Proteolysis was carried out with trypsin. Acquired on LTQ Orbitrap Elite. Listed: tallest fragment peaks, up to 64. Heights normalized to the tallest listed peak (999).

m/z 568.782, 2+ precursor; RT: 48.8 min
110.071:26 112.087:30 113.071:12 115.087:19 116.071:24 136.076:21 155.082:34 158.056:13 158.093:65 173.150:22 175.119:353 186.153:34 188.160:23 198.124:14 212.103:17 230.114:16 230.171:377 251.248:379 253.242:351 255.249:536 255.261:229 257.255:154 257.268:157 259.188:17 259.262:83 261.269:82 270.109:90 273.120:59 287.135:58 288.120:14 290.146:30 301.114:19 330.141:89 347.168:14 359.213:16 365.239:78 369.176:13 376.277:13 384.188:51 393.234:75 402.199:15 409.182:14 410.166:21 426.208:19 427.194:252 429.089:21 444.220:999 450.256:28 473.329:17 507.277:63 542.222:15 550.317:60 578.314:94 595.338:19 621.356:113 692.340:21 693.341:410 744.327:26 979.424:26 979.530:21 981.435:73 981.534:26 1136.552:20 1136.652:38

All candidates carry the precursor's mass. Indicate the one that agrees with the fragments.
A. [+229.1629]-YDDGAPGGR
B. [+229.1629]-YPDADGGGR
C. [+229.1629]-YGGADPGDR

[+229.1629]-YGGADPGDR, choice C. Match counts for b and y ions: 3 for A, 3 for B and 10 for C.

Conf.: almost certain, 99%
Ion assignments: R-NH3 immonium = 112.087 | Y immonium = 136.076 | int. PG = 155.082 | y1-NH3 = 158.093 | y1 = 175.119 | tag ion = 230.171 | int. DPG = 270.109 | y2-NH3 = 273.120 | y2 = 290.146 | int. GGAD = 301.114 | y3-NH3 = 330.141 | y3 = 347.168 | a1 = 365.239 | b1 = 393.234 | y4-H2O = 426.208 | y4-NH3 = 427.194 | y4 = 444.220 | b2 = 450.256 | b3 = 507.277 | y5-NH3 = 542.222 | a4 = 550.317 | b4 = 578.314 | b5 = 693.341 | y8 = 744.327 | precursor = 1136.552